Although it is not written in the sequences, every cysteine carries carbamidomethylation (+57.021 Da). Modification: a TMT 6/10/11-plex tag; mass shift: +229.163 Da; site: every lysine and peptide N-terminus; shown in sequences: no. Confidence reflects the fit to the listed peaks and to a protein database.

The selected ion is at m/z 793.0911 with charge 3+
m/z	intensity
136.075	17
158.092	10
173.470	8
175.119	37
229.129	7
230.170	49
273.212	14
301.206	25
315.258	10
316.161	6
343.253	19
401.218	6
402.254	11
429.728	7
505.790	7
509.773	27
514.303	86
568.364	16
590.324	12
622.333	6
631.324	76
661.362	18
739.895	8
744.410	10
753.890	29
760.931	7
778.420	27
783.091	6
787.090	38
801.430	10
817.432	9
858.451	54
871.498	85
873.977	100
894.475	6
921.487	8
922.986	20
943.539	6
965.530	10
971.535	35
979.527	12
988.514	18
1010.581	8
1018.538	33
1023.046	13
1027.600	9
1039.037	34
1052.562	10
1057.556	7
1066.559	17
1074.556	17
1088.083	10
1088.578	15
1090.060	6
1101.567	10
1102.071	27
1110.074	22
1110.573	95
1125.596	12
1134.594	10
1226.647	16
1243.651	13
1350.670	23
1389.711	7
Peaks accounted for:
136.075,immonium Y
158.092,y(1)-17
175.119,y(1)
229.129,y(2)-17
230.170,tag ion
273.212,a(1)
301.206,b(1)
316.161,y(3)-17
402.254,b(2)
505.790,y(10)-17^2
514.303,y(10)^2
590.324,y(6)
631.324,b(5)
661.362,y(7)
744.410,b(6)
753.890,b(13)^2
787.090,parent-18^3
801.430,b(7)
817.432,y(16)^2
858.451,b(8)
871.498,y(9)
873.977,y(17)^2
894.475,b(16)^2
922.986,b(17)^2
943.539,a(9)
971.535,b(9)
979.527,b(18)^2
988.514,y(20)^2
1010.581,y(10)-17
1023.046,b(19)^2
1027.600,y(10)
1039.037,y(21)^2
1057.556,b(20)-18^2
1066.559,b(20)^2
1102.071,b(21)^2
1125.596,y(11)-17
1134.594,b(10)
1226.647,y(12)-17
1350.670,b(12)
1389.711,y(13)-17
Top hit: ATGGDLGGLYTDRPIAGLSSAR (99%)
PTMs: only the fixed ones; Formula: C99[13C]4H170N29[15N]O34; Monoisotopic mass: 2376.2600 Da; Bonds covered: 17 of 21; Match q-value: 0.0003; Protein: Iron-sulfur cluster assembly factor IBA57 homolog, mitochondrial (CTHT_0070650, G0SHN3); Position in protein: 342-363; Protein's organism: Chaetomium thermophilum

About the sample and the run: The sample derives from Thermochaetoides thermophila. Conditions of this sample: strain: CGMCC 3.17990; material: mycelium; medium: CCM medium; time: 3 days growth; temperature: 30, 50 and 55 °C mixed in one TMT set; fraction: 12. Protease: trypsin. Data were collected with HCD fragmentation on Q Exactive Plus.